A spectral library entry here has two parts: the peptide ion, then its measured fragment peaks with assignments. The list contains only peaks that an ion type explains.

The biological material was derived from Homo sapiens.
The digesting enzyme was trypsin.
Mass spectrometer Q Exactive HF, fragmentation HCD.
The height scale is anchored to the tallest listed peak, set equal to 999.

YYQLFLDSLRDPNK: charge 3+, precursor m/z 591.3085
-----
120.081 999 [F immonium]
136.076 944 [Y immonium]
299.139 414 [a2]
129.102 338 [y1-18]
358.208 272 [y3]
147.113 270 [y1]
130.086 148 [y1-17]
944.475 117 [y8]
261.159 91 [y2]
714.881 91 [y12-17^2]
829.453 89 [y7]
1057.560 84 [y9]
1204.627 64 [y10]
389.219 61 [int. QLF]
602.819 55 [y10^2]
659.860 48 [y11^2 iso1]
659.361 48 [y11^2]
-----
How sure: 99%

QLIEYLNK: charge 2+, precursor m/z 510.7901
-----
129.102 999 [y1-18]
147.113 646 [y1]
136.076 634 [Y immonium]
261.155 528 [y2]
666.345 479 [y5]
130.086 407 [y1-17]
214.155 396 [a2]
779.430 389 [y6]
537.303 376 [y4]
501.786 355 [p-18^2]
224.139 320 [b2-18]
374.239 243 [y3]
629.328 237 [b5-18]
244.128 221 [y2-17]
648.333 175 [y5-18]
242.150 172 [b2]
466.265 171 [b4-18]
406.197 145 [int. IEY]
742.417 110 [b6-18]
225.123 107 [b2-17]
338.207 101 [b3-17]
337.223 99 [b3-18]
-----
How sure: 99%